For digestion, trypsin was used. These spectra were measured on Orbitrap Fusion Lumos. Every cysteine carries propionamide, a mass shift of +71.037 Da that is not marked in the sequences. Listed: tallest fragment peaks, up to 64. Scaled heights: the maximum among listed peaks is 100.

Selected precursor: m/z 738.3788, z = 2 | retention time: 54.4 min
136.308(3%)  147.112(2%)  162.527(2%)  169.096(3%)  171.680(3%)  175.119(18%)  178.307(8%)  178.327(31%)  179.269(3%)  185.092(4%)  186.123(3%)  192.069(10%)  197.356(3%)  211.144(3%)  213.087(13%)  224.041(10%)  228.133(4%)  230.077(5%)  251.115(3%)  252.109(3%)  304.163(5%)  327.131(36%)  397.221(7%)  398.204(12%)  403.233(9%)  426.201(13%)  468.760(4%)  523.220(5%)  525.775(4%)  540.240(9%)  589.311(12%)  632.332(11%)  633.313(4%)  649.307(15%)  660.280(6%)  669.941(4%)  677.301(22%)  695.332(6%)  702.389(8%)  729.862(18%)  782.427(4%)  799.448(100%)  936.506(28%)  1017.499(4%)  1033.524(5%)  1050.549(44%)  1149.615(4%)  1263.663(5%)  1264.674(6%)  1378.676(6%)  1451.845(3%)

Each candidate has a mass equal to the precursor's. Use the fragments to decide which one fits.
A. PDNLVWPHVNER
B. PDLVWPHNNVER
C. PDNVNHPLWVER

PDNVNHPLWVER, choice C.

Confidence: firm, 99%
Ions assigned: y1 (175.119) | a2 (185.092) | int(PL) (211.144) | b2 (213.087) | int(DN) (230.077) | int(NH) (252.109) | y2 (304.163) | b3 (327.131) | int(PLW) (397.221) | a4 (398.204) | y3 (403.233) | b4 (426.201) | y7++ (468.760) | b5-NH3 (523.220) | y8++ (525.775) | b5 (540.240) | y4 (589.311) | y10++ (632.332) | a6 (649.307) | b6-NH3 (660.280) | b6 (677.301) | y5 (702.389) | p-NH3++ (729.862) | y6-NH3 (782.427) | y6 (799.448) | y7 (936.506) | y8-NH3 (1033.524) | y8 (1050.549) | y9 (1149.615) | y10 (1263.663) | y10 isotope (1264.674) | y11 (1378.676)